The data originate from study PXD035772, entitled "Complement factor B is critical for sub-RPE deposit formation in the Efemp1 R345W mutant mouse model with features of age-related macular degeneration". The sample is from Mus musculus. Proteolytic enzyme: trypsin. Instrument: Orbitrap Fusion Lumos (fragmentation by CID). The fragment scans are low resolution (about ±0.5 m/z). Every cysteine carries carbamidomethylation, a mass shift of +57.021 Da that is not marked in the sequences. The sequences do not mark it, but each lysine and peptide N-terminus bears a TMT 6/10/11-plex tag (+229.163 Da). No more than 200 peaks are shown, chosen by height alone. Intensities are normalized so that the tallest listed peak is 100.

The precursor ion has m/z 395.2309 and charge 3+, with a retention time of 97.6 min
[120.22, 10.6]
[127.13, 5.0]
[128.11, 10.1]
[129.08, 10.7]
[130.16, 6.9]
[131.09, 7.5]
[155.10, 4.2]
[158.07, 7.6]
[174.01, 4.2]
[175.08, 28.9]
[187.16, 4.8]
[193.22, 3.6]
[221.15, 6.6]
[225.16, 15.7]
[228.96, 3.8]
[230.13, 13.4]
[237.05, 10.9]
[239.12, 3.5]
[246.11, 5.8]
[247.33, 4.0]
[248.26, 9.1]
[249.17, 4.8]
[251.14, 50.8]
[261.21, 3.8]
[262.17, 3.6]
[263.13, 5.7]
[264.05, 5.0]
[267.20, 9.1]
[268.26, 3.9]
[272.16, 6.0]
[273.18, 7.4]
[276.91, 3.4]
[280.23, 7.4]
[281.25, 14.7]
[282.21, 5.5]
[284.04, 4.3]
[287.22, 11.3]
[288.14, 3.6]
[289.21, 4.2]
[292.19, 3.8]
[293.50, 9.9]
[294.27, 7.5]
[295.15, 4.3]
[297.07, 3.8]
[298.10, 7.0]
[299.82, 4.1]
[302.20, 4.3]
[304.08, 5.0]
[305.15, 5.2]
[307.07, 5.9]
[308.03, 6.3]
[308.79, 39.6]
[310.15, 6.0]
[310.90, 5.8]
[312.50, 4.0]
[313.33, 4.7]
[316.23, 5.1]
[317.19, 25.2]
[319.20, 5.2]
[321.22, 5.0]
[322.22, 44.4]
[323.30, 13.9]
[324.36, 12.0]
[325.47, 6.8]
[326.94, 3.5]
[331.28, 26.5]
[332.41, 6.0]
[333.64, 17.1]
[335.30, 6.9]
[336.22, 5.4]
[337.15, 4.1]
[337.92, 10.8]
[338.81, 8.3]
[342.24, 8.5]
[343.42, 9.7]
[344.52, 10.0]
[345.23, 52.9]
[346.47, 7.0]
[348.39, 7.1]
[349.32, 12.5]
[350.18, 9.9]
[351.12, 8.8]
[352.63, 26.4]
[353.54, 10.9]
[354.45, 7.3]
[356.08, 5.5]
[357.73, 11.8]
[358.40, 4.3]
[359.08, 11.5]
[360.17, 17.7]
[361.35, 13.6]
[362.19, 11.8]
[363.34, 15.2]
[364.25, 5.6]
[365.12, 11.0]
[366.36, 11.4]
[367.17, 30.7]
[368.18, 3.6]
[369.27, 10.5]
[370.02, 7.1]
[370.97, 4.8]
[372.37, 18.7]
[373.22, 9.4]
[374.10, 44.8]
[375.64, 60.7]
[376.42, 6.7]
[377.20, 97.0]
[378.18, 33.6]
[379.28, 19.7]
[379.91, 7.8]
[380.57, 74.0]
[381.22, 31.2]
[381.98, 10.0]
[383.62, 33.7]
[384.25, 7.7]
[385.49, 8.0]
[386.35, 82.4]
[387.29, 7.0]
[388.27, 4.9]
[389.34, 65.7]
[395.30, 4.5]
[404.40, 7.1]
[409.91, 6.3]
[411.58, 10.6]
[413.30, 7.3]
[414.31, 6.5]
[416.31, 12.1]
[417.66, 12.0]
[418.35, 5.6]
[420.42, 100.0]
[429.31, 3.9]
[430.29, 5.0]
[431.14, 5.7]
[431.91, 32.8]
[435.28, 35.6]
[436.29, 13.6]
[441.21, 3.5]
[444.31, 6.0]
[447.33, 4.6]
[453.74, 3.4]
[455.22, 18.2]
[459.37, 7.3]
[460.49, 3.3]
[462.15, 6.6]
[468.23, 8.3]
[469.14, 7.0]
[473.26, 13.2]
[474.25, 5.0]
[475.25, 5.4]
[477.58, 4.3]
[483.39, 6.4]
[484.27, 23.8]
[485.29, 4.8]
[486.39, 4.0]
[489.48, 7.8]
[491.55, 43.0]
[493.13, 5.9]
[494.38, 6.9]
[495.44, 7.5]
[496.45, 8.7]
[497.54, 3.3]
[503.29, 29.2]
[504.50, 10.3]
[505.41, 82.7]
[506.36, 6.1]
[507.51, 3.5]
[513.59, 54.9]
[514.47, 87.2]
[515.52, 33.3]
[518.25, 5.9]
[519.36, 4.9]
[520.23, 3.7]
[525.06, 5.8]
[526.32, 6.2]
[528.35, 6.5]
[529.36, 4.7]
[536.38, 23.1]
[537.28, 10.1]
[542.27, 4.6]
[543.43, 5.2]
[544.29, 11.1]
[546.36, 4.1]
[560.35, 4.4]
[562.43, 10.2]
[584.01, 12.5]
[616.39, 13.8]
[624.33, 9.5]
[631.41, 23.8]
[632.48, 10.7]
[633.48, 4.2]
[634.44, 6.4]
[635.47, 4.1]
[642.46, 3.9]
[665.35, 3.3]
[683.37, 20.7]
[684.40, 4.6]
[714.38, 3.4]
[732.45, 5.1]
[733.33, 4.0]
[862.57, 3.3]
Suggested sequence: DRFTIFR
Assignment confidence: 0.98
Mods: only the fixed ones
Molecular formula: C52[13C]4H87N14[15N]O13
Calculated monoisotopic mass: 1182.6712 Da
Cleavages seen: 6 of 6
Marked peaks:
ion	m/z
imm. F	120.22
y1	175.08
b2 2+	251.14
a1	317.19
y2	322.22
y5 2+	342.24
b1	345.23
b4 2+	375.64
prec-H2O 3+	389.34
y6 2+	420.42
b5 2+	431.91
y3	435.28
y3 iso1	436.29
a2	473.26
b2-NH3	484.27
b2-NH3 iso1	485.29
b6 2+	505.41
y4	536.38
y4 iso1	537.28
y5	683.37
y5 iso1	684.40
b5	862.57